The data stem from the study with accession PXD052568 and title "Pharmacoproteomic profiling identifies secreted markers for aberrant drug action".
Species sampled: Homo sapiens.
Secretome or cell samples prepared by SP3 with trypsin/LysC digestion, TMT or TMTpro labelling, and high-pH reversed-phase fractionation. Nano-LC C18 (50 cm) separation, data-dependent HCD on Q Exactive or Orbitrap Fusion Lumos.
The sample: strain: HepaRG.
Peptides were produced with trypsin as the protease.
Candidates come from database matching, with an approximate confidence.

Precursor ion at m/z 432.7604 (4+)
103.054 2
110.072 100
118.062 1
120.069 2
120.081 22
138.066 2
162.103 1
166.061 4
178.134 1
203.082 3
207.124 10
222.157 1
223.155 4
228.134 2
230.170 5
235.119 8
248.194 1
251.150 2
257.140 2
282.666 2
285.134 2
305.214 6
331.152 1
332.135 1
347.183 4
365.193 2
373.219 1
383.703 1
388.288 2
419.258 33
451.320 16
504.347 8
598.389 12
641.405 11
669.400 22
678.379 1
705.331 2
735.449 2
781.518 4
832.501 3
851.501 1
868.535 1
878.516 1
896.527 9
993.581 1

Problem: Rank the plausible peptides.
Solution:
1) (+304.21)-NIHINPHFK(+304.21)	0.99

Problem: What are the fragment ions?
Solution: Imm-H (110.07), Imm-F (120.08), int. PH-CO (207.12), int. IH-CO (223.16), int. IN (228.13), int. PH (235.12), int. IH (251.15), int. HF-CO (257.14), int. HF (285.13), cleaved tag (305.21), int. HIN (365.19), b1 (419.26), y1 (451.32), a2 (504.35), y2 (598.39), a3 (641.41), b3 (669.40), y3 (735.45), y4 (832.50), a5 (868.54), b5-H2O (878.52), b5 (896.53), b6 (993.58)

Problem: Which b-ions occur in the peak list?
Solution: b1, b3, b5 and b6.

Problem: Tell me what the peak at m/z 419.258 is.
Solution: The identity of the m/z 419.258 peak is b1: the first residue (N), charge 1+.